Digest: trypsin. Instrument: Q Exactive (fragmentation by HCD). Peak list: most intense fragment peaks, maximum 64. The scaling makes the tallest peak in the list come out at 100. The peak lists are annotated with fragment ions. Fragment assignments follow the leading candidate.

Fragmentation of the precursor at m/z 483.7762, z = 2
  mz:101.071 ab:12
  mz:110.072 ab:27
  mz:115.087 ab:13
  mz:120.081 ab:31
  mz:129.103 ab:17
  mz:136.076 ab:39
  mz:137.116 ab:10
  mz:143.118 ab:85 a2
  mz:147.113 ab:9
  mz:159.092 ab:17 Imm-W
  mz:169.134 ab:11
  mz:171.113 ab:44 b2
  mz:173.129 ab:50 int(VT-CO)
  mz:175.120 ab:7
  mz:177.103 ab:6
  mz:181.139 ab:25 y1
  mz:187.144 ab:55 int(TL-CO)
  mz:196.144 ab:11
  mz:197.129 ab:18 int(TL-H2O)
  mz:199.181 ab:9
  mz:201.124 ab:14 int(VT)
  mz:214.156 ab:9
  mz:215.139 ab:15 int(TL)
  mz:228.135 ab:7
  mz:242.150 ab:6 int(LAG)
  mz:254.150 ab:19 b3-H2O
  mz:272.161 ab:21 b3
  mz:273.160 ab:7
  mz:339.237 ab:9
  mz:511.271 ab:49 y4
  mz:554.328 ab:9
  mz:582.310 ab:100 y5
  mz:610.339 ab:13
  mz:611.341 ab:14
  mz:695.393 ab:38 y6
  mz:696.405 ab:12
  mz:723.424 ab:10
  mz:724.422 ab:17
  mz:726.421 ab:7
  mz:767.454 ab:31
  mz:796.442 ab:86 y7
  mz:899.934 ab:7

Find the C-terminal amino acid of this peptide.
The residue is arginine (R).

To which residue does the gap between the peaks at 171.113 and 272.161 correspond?
The observed gap, 101.048, agrees with the residue mass of threonine (T), 101.048.

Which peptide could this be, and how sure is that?
AVTLAGSWR[Label:13C(6)]
Certainty: near certain, 99%
Alternative assignments: none found

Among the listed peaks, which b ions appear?
b2 and b3.

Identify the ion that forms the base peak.
That peak, m/z 582.310, is y5: the last 5 residues (AGSWR), charge 1+.